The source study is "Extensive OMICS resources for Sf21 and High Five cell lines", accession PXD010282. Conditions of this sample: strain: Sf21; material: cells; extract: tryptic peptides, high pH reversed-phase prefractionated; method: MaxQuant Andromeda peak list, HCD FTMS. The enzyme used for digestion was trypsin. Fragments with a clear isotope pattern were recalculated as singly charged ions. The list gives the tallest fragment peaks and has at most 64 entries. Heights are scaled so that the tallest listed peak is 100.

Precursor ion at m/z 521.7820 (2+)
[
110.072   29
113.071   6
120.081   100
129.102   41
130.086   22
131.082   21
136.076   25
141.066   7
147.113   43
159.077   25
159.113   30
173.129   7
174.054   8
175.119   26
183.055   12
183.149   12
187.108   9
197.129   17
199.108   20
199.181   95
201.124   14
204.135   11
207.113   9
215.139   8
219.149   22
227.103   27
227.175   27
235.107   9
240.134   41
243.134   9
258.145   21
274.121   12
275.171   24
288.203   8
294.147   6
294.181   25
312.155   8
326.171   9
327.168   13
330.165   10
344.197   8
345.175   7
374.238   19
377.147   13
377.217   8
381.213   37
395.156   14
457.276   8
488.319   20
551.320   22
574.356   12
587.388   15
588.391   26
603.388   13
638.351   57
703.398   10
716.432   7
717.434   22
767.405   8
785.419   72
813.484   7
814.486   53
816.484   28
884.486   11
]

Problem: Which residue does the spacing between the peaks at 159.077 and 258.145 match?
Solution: Observed 99.068, residue mass 99.068, matched to valine (V).

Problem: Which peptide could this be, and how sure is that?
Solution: ASVFSGLSFK
Probability correct: 99%
Alternatives: none

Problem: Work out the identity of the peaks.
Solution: 120.081 (imm(F)); 785.419 (y7); 638.351 (y6); 147.113 (y1); 240.134 (b3-H2O); 129.102 (y1-H2O); 381.213 (y3); 159.077 (b2); 294.181 (y2); 130.086 (y1-NH3); 551.320 (y5); 258.145 (b3); 131.082 (a2); 884.486 (y8); 767.405 (y7-H2O); 141.066 (b2-H2O); 345.175 (int SGLS)